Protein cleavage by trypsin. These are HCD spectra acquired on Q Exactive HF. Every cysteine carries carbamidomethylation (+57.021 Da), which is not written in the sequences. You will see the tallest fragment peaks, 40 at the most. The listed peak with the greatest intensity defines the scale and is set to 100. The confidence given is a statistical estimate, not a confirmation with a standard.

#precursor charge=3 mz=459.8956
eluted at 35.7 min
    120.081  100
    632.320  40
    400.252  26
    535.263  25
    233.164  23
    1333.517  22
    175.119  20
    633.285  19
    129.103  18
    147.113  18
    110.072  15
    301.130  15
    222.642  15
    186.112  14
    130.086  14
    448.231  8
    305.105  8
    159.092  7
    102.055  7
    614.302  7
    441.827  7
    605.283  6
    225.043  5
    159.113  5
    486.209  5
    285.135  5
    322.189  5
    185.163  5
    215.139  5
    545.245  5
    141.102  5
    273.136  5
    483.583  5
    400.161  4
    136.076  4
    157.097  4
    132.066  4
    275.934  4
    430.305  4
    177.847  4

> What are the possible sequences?
- YHGAGFLPSWSR	very strong

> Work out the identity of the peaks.
imm. H at 110.072, imm. F at 120.081, imm. Y at 136.076, imm. W at 159.092, y(1) at 175.119, a(2) at 273.136, b(2) at 301.130, y(3) at 448.231, b(5) at 486.209, y(4) at 535.263, a(6) at 605.283, y(5)-H2O at 614.302, y(5) at 632.320, b(6) at 633.285

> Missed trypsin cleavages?
No, none.

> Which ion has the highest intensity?
m/z 120.081, ion imm. F, the immonium ion of phenylalanine.

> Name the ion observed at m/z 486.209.
The peak at m/z 486.209 belongs to b(5), i.e. the first 5 residues (YHGAG), charge 1+.